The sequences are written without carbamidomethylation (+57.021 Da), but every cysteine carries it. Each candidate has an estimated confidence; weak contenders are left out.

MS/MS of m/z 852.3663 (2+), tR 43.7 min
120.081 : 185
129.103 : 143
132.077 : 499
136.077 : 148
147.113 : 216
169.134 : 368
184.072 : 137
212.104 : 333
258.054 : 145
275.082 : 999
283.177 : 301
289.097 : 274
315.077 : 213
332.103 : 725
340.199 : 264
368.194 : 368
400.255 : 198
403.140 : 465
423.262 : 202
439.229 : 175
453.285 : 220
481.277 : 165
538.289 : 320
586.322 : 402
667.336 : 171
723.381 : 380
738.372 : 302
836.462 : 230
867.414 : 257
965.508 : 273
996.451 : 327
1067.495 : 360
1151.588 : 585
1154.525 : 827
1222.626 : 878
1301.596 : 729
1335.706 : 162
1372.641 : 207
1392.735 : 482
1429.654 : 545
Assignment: NCGAFSAEEAEDYLK, confident
Mods: only the fixed ones; Matched intensity: 55%; Protein match: Large ribosomal subunit protein uL30m (FUG_LOCUS356002, A0A2H3FLR4); Taxon: Gibberella zeae; Neutral mass: 1702.718 Da; Residues whose order the peaks leave open: N1-C2, Y13-L14
Peak identities:
120.081  immonium F
129.103  y1-H2O
136.077  immonium Y
147.113  y1
258.054  b2-NH3
275.082  b2
289.097  int CGA
315.077  b3-NH3
332.103  b3
403.140  b4
423.262  y3
538.289  y4
667.336  y5
738.372  y6
867.414  y7
996.451  y8
1067.495  y9
1154.525  y10
1301.596  y11
1372.641  y12
1429.654  y13

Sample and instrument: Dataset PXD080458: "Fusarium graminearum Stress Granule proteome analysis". Sampled organism(s): Fusarium graminearum. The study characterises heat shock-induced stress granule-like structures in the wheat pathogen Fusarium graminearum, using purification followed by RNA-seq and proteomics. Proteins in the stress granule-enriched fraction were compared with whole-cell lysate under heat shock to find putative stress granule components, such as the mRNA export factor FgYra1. The sample: extract: stress granule-enriched fraction. Digestion enzyme: trypsin. MS used: Q Exactive.